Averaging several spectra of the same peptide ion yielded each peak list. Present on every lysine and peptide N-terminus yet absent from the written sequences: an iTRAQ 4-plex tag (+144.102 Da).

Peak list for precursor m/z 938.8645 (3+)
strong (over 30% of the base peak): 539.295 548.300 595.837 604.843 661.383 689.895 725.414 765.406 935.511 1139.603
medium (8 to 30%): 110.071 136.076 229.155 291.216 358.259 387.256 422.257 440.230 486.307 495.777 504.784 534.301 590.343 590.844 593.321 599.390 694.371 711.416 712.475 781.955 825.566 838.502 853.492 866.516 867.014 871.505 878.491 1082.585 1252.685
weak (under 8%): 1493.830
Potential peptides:
* AGLPVSTTHSIIGALLGFGLATGNMK: very high, 99%
Molecular formula: C121[13C]6H212N32[15N]2O35S | Order not shown by the fragments: A1-T8, G23-N24
Annotation:
548.300,b(10)++
725.414,b(14)++
689.895,b(13)++
539.295,b(10)-H2O++
595.837,b(11)-H2O++
1139.603,y(10)
604.843,b(11)++
765.406,y(6)
661.383,b(12)++
935.511,y(8)
694.371,y(5)
781.955,b(15)++
110.071,Imm-H
504.784,b(9)++
593.321,y(4)
1252.685,y(11)
358.259,a(3)
291.216,y(1)
867.014,b(17)++
495.777,b(9)-H2O++
422.257,y(2)
1082.585,y(9)
878.491,y(7)
853.492,b(8)-H2O
871.505,b(8)
838.502,b(16)++
1493.830,y(14)

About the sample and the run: Material from Plasmodium falciparum was analysed. Fragmentation method: HCD.